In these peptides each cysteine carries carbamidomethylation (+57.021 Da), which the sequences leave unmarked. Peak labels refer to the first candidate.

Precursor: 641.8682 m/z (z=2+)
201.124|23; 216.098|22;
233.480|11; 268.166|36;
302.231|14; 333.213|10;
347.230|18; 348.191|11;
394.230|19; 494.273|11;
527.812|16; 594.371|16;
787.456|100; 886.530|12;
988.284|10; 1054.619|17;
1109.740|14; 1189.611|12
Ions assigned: 201.124: a2 | 268.166: VPA internal | 347.230: y2 | 394.230: y6^2 | 527.812: y9^2 | 787.456: y6 | 886.530: y7 | 1054.619: y9
Best match: EVPAVPETLK[Lactyl]K [0.35]; else EVPAVPETLKK[Lactyl] [0.05]; else something else [0.60]

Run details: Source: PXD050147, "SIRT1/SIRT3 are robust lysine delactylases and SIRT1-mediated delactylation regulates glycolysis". This one is from Homo sapiens. The sample: strain: HepG2; material: cells; health: hepatoblastoma; genotype: SIRT1 knockout; extract: lysine lactylation peptide enrichment (pan anti-Kla). The peptides come from proteins digested with trypsin. The spectra come from Q Exactive HF, and fragmentation was by HCD.